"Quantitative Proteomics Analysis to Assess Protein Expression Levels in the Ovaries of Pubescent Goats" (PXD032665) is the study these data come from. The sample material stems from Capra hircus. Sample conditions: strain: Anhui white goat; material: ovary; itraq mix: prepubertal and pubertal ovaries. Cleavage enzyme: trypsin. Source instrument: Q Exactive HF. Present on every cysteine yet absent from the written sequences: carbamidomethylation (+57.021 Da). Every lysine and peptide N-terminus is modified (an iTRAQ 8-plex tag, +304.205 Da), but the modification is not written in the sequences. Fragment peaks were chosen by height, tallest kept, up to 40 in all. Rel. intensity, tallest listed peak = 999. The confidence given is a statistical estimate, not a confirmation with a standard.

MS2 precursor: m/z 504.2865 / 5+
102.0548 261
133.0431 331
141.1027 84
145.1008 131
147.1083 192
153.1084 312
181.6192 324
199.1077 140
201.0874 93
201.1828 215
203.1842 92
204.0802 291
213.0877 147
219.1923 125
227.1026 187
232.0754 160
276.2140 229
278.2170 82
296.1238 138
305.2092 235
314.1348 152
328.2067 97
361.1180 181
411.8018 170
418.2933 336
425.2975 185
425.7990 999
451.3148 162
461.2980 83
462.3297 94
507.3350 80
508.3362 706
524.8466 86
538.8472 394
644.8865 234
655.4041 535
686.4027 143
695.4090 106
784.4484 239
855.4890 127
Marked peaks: none made
Candidates: none found